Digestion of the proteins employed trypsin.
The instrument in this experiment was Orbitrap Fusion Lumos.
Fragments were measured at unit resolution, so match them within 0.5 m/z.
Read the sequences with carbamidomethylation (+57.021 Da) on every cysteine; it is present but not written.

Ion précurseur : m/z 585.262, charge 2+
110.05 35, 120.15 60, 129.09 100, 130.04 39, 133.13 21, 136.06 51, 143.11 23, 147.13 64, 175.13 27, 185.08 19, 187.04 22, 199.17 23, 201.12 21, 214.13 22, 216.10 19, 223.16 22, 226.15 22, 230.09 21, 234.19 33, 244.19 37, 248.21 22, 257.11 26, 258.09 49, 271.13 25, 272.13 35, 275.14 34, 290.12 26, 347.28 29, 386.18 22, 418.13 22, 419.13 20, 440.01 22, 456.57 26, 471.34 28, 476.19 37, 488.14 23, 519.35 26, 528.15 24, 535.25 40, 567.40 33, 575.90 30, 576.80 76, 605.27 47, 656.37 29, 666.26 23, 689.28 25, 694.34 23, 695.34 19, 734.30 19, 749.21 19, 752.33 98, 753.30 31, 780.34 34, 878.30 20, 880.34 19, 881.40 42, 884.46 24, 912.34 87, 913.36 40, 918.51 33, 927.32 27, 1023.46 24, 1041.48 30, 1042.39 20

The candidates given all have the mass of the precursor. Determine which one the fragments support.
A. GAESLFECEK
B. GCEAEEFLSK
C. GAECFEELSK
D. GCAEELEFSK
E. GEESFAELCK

C, that is, GAECFEELSK. Matching b and y ions: 9 for A, 6 for B, 14 for C, 6 for D and 3 for E.

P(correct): 0.99
Annotation:
147.13 y1
234.19 y2
347.28 y3
476.19 y4
605.27 y5
752.33 y6
912.34 y7
1041.48 y8
129.09 b2
258.09 b3
418.13 b4
694.34 b6
216.10 y2-H2O
230.09 a3
666.26 a6
1023.46 b9 or y8-H2O
120.15 immonium F
753.30 y6 isotope
913.36 y7 isotope
1042.39 y8 isotope